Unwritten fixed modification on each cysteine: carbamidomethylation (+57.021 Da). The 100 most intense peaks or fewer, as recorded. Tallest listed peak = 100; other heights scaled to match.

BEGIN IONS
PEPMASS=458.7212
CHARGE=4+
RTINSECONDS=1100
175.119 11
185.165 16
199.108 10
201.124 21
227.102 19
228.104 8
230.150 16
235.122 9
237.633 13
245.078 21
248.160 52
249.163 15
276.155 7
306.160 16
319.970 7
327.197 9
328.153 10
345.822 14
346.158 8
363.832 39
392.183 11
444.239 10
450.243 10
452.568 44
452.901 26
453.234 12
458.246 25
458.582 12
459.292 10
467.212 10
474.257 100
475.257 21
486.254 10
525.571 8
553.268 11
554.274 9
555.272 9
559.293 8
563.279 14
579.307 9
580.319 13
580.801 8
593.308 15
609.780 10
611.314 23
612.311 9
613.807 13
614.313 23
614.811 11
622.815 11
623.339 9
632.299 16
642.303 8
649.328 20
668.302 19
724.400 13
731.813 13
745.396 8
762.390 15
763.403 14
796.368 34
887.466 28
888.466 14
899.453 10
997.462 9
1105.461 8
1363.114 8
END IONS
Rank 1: AGIKDEIDGHQDSYQR, near certain
PTMs: none
Matched intensity: 14%
Bond coverage: 8 of 15
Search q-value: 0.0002
Neutral mass: 1830.856 Da
Ions assigned: 175.119 [y1], 553.268 [y4], 668.302 [y5], 796.368 [y6], 467.212 [y7²⁺], 1105.461 [y9], 609.780 [y10²⁺], 731.813 [y12²⁺], 614.313 [b6], 899.453 [b9]

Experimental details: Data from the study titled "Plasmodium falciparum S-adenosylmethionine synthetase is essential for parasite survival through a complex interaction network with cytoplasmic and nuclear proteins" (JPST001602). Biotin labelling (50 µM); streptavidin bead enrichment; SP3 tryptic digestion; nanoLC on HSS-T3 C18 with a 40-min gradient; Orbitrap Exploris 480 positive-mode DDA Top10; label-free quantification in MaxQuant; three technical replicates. Experimental condition: organism: Plasmodium falciparum; strain: NF54; extract: streptavidin pull-down of biotinylated proteins; method: nanoLC-MS/MS Orbitrap Exploris 480 DDA positive mode. Proteins were proteolysed with trypsin. Fragmentation by HCD.